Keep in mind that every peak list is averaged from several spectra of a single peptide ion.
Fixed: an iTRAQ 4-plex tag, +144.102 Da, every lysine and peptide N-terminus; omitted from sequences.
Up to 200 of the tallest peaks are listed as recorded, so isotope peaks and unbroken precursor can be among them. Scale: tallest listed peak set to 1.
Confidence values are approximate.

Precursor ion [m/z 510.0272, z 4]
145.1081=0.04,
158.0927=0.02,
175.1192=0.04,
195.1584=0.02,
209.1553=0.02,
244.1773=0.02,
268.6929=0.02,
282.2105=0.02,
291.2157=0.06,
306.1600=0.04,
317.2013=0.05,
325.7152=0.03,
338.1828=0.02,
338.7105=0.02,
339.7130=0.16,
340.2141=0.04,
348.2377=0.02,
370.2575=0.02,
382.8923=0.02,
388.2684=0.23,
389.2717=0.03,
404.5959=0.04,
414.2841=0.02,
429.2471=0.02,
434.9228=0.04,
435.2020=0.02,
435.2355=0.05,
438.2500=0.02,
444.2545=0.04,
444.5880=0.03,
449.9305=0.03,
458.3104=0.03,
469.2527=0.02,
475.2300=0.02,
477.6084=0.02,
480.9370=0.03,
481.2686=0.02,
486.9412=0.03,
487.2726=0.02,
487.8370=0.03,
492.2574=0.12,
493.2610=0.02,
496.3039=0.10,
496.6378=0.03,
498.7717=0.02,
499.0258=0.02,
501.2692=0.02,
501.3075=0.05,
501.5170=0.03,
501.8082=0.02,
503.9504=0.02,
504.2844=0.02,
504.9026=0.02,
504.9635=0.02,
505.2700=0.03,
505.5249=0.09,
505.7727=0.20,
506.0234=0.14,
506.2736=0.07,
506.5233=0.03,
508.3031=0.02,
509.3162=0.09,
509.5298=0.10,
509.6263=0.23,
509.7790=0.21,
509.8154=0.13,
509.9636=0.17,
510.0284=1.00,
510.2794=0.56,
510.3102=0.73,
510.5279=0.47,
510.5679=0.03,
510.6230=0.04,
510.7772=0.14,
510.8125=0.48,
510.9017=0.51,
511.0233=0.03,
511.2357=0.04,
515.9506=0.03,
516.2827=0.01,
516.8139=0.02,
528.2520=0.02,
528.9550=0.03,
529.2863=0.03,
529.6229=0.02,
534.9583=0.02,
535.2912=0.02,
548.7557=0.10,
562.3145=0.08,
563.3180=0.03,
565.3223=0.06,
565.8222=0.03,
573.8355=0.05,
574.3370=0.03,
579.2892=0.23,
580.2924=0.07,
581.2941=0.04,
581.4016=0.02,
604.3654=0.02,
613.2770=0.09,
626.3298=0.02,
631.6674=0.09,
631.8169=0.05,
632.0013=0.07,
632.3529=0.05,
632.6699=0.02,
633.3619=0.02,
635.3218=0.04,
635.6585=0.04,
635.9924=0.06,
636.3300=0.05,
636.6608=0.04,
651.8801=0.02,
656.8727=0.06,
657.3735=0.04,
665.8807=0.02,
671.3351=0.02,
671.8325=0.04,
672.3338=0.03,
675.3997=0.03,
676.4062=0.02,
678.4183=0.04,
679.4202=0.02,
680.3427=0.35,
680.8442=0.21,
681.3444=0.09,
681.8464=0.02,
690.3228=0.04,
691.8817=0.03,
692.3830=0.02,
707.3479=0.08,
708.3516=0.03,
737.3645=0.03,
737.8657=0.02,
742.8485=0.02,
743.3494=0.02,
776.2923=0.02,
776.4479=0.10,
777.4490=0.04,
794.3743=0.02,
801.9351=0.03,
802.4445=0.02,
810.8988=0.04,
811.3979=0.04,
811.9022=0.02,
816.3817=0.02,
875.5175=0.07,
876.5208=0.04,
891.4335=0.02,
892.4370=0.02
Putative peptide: KFNPTRNPSQSGPYR [99%]
Chemical formula: C84[13C]6H141N27[15N]2O25 | Matched intensity: 50% | Cleavages seen: 13 of 14 | Order not fixed by the main ion series: T5-R6
Assignments: 510.0284 = precursor^4, 510.2794 = precursor^4 isotope, 510.5279 = precursor^4 2nd isotope, 680.3427 = y12^2, 579.2892 = y5, 680.8442 = y12^2 isotope, 505.7727 = precursor-NH3^4, 339.7130 = b3^2, 506.0234 = precursor-NH3^4 isotope, 510.7772 = precursor^4 3rd isotope, 492.2574 = y4, 505.5249 = precursor-H2O^4, 681.3444 = y12^2 2nd isotope, 707.3479 = y6, 506.2736 = precursor-NH3^4 2nd isotope, 580.2924 = y5 isotope, 565.3223 = b7-NH3^2, 656.8727 = b9-H2O^2, 631.8169 = y11^2, 573.8355 = b7^2, 435.2355 = y3, 810.8988 = y14^2, 671.8325 = y12-NH3^2, 145.1081 = tag ion, 678.4183 = b3, 690.3228 = y6-NH3, 581.2941 = y5 2nd isotope, 444.2545 = b9^3, 340.2141 = b3^2 isotope, 657.3735 = b9-H2O^2 isotope, 811.3979 = y14^2 isotope, 175.1192 = y1, 672.3338 = y12-NH3^2 isotope, 565.8222 = b7-NH3^2 isotope, 486.9412 = b10^3, 506.5233 = precursor-NH3^4 3rd isotope, 574.3370 = b7^2 isotope, 801.9351 = b12^2, 708.3516 = y6 isotope, 737.3645 = y13^2, 444.5880 = b9^3 isotope, 515.9506 = b11^3, 665.8807 = b9^2, 891.4335 = y8, 671.3351 = y12-H2O^2, 737.8657 = y13^2 isotope, 681.8464 = y12^2 3rd isotope, 338.1828 = y2, 493.2610 = y4 isotope, 508.3031 = b6-NH3^2, 534.9583 = b12^3, 487.2726 = b10^3 isotope, 469.2527 = NPTR internal, 535.2912 = b12^3 isotope, 158.0927 = y1-NH3, 516.8139 = b6^2, 811.9022 = y14^2 2nd isotope, 802.4445 = b12^2 isotope, 209.1553 = b1^2, 679.4202 = b3 isotope, 892.4370 = y8 isotope, 475.2300 = y4-NH3, 382.8923 = b7^3, 794.3743 = y7, 516.2827 = b11^3 isotope

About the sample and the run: The sample derives from Plasmodium falciparum. Ion dissociation was performed by HCD.